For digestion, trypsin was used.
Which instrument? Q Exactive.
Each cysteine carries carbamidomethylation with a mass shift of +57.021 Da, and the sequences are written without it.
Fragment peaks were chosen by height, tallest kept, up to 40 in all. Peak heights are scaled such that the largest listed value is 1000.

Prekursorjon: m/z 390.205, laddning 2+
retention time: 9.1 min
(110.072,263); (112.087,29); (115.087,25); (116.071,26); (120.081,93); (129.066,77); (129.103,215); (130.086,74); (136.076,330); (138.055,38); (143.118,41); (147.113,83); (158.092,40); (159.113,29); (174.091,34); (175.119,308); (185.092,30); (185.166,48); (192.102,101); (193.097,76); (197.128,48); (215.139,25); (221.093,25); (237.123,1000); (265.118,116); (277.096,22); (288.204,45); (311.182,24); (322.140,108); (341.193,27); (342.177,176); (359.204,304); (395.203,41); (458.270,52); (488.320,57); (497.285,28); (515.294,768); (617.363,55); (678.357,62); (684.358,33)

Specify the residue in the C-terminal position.
Arginine (R)

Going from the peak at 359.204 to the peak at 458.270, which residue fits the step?
Taking the difference yields 99.066, in agreement with valine (V), residue mass 99.068.

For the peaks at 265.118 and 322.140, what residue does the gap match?
Gap of 57.022 observed, consistent with residue mass 57.021 for glycine (G).

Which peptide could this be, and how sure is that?
TYGVPSR
Match probability: 0.99
Could also be: n/a

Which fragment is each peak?
a2 = 237.123 | y5 = 515.294 | immonium Y = 136.076 | y1 = 175.119 | y3 = 359.204 | y3-NH3 = 342.177 | b2 = 265.118 | b3 = 322.140 | int. YG-CO = 193.097 | y6 = 678.357 | y4 = 458.270 | int. VP = 197.128 | y1-NH3 = 158.092 | int. PS = 185.092 | immonium R-NH3 = 112.087 | y5-H2O = 497.285 | y3-H2O = 341.193 | int. YG = 221.093

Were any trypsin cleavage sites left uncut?
Count: 0.